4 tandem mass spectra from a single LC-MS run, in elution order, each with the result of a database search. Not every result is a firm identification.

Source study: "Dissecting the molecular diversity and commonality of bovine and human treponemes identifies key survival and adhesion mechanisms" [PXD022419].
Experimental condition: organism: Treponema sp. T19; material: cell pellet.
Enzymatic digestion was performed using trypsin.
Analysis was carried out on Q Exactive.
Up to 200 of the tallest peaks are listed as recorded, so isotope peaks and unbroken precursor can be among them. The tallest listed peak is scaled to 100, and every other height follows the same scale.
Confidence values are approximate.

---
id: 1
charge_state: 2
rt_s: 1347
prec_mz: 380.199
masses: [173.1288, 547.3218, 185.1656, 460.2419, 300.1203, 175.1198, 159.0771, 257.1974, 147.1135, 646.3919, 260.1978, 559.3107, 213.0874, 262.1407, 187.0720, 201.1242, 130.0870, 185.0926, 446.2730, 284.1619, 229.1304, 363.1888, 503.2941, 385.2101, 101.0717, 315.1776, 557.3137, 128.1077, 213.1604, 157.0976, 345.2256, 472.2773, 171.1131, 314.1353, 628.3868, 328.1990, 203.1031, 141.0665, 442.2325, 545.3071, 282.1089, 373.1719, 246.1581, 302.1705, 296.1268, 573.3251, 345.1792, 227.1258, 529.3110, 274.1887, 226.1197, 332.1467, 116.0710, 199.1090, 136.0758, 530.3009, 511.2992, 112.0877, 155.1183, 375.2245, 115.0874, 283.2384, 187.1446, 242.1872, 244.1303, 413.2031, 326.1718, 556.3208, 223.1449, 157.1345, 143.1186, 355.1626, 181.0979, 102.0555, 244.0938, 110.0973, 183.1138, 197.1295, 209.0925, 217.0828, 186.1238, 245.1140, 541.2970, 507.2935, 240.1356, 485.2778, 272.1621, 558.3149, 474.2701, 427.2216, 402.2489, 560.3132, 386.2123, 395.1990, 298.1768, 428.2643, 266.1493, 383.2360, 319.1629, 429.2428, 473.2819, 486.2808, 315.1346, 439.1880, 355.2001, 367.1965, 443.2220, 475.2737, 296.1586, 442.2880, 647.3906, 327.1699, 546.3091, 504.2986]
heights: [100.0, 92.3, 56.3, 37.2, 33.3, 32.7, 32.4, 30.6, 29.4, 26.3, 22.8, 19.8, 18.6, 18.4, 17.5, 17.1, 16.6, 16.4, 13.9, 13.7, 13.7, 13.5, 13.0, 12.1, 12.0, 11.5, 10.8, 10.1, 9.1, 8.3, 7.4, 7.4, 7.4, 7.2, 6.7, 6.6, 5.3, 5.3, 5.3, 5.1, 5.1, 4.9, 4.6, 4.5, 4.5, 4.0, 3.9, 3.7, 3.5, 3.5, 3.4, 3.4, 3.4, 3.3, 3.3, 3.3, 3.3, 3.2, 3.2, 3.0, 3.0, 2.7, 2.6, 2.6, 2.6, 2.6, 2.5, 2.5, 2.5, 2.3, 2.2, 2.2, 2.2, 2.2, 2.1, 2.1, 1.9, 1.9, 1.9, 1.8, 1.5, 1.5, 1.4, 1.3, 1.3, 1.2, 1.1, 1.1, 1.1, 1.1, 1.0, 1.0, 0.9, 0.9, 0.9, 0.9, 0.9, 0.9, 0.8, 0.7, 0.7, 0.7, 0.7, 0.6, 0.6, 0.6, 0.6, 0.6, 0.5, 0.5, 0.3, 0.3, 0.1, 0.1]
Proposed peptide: DALPTDK (fairly confident)
Mods: none | Protein match: Phosphoenolpyruvate carboxykinase [GTP] (pckG, A0AA87NJW4) | Protein positions: 368-374
Annotation: 147.1135 = y1, 262.1407 = y2, 363.1888 = y3, 460.2419 = y4, 573.3251 = y5, 187.0720 = b2, 130.0870 = y1-NH3, 244.1303 = y2-H2O, 245.1140 = y2-NH3, 345.1792 = y3-H2O, 442.2325 = y4-H2O, 159.0771 = a2, 272.1621 = a3

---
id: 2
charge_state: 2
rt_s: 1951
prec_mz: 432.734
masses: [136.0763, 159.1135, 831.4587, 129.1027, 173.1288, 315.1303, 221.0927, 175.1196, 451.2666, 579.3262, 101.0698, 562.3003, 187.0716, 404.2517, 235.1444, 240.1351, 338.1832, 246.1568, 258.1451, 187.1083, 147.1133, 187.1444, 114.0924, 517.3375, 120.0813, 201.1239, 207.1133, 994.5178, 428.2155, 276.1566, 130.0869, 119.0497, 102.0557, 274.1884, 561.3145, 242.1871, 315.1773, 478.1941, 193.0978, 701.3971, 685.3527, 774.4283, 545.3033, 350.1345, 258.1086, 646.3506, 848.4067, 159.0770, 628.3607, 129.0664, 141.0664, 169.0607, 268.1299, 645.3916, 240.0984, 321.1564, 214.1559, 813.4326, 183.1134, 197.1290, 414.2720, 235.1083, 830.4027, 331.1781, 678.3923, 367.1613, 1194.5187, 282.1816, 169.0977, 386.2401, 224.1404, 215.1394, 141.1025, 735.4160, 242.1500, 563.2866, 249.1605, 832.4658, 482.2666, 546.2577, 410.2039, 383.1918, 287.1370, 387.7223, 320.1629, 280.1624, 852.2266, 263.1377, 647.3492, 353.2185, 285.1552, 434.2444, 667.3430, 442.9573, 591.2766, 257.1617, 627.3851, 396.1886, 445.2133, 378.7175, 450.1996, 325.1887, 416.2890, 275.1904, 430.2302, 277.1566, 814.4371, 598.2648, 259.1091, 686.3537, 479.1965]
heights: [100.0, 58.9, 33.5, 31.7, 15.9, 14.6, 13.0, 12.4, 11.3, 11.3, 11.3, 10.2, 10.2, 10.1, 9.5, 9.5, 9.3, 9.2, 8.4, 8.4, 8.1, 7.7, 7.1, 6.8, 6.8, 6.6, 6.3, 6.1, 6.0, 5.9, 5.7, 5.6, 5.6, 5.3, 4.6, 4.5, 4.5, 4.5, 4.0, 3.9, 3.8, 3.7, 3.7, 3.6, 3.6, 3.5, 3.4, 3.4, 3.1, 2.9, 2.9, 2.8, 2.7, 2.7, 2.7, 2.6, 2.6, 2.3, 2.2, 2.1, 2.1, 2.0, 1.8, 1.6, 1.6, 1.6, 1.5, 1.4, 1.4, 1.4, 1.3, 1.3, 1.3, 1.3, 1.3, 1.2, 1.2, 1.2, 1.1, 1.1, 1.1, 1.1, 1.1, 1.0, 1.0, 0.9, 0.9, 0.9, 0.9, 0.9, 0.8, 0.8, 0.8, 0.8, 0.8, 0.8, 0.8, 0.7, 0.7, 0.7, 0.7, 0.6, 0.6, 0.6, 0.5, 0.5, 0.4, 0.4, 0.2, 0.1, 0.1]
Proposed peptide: DAQVLYR (tentative)
Annotation: 175.1196 = y1, 338.1832 = y2, 451.2666 = y3, 678.3923 = y5, 187.0716 = b2, 315.1303 = b3, 321.1564 = y2-NH3, 169.0607 = b2-H2O, 396.1886 = b4-H2O, 159.0770 = a2, 287.1370 = a3, 101.0698 = imm. Q, 136.0763 = imm. Y
Probable second peptide in the scan: ISVYGEQLKEK [z=3] - 147.1133 = y1, 201.1239 = b2, 276.1566 = y2, 404.2517 = y3, 517.3375 = y4, 645.3916 = y5, 831.4587 = y7, 994.5178 = y8

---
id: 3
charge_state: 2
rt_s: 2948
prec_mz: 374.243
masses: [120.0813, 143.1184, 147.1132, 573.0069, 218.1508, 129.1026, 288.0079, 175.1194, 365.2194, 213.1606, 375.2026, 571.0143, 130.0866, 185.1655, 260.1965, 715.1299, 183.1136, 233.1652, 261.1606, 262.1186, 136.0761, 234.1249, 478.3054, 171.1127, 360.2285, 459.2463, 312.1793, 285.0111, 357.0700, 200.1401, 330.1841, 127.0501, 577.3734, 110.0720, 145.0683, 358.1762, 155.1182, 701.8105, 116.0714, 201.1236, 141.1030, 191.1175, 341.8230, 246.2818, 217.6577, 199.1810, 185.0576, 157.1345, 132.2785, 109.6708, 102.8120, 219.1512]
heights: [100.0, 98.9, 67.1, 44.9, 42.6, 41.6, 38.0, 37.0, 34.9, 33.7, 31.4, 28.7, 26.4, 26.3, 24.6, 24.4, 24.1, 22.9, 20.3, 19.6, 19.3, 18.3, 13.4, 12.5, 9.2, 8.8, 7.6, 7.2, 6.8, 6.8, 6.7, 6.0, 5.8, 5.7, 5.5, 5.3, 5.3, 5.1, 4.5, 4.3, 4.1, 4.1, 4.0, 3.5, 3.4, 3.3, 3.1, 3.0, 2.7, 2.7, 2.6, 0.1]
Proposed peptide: GLVLFAK (tentative); GIVLFAK (tentative)
These differ only by I and L, which have the same mass.
Annotation for the leading candidate: 147.1132 = y1, 218.1508 = y2, 365.2194 = y3, 478.3054 = y4, 577.3734 = y5, 171.1127 = b2, 129.1026 = y1-H2O, 130.0866 = y1-NH3, 200.1401 = y2-H2O, 201.1236 = y2-NH3, 143.1184 = a2, 185.1655 = internal LV-CO, 213.1606 = internal LV, 233.1652 = internal LF-CO, 261.1606 = internal LF, 360.2285 = internal VLF, 120.0813 = imm. F

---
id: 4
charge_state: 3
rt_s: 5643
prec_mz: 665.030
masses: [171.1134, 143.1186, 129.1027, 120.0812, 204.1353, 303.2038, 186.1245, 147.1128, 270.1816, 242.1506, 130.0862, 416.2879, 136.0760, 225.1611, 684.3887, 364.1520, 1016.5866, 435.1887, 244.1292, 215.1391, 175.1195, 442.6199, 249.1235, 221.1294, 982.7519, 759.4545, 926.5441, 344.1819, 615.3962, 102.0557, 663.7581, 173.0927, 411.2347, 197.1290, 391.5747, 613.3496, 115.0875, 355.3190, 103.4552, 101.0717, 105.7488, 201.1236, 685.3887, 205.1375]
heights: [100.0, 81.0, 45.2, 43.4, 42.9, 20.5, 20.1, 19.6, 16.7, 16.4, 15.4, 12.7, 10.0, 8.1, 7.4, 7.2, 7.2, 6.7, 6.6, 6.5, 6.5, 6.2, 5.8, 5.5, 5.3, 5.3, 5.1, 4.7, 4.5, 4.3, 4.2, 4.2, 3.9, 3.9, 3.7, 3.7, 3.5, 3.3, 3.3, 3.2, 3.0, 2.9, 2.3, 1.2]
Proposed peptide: VAVAATFDAMKELTEIVGK (fairly confident)
Mods: none | Protein match: ABC transporter substrate-binding protein (HMPREF9195_00398, A0AA87TH68) | Protein positions: 35-53
Annotation: 147.1128 = y1, 204.1353 = y2, 303.2038 = y3, 416.2879 = y4, 759.4545 = y7, 171.1134 = b2, 270.1816 = b3, 129.1027 = y1-H2O, 130.0862 = y1-NH3, 186.1245 = y2-H2O, 143.1186 = a2, 173.0927 = internal AT, 197.1290 = internal LT-H2O, 215.1391 = internal LT, 221.1294 = internal TF-CO, 242.1506 = internal AVA, 244.1292 = internal AAT, 249.1235 = internal TF, 344.1819 = internal ELT, 364.1520 = internal TFD, 435.1887 = internal ATFD, 102.0557 = imm. E, 120.0812 = imm. F, 205.1375 = y2 isotope